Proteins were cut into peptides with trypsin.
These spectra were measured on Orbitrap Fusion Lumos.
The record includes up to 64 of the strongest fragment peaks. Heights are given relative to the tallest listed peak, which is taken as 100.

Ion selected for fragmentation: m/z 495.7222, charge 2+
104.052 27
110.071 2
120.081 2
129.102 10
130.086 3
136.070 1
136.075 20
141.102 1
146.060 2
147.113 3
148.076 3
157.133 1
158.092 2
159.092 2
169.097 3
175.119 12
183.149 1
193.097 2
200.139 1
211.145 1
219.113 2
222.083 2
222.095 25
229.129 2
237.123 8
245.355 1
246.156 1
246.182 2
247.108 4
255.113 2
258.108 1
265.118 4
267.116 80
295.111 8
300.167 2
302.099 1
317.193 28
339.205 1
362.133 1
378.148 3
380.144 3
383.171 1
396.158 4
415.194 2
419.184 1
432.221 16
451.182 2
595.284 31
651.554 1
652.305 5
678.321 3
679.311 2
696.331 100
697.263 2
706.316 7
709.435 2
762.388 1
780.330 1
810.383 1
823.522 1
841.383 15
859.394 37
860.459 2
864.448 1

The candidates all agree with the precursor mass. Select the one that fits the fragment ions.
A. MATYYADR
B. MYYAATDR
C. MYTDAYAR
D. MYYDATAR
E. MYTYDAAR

Candidate E. For the b and y ions, the match counts are 2 for A, 4 for B, 7 for C, 5 for D and 9 for E.

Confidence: 99%
Labelled peaks:
y1: 175.119
y2: 246.156
y3: 317.193
y4: 432.221
y5: 595.284
y6: 696.331
y7: 859.394
b2: 295.111
b3: 396.158
y1-17: 158.092
y2-17: 229.129
y3-17: 300.167
y4-17: 415.194
y6-18: 678.321
y6-17: 679.311
y7-18: 841.383
b3-18: 378.148
a2: 267.116
internal YT-28: 237.123
internal YT-18: 247.108
internal DAA: 258.108
internal YT: 265.118
internal TYD-18: 362.133
internal TYD: 380.144
internal TYDA: 451.182
imm. M: 104.052
imm. Y: 136.075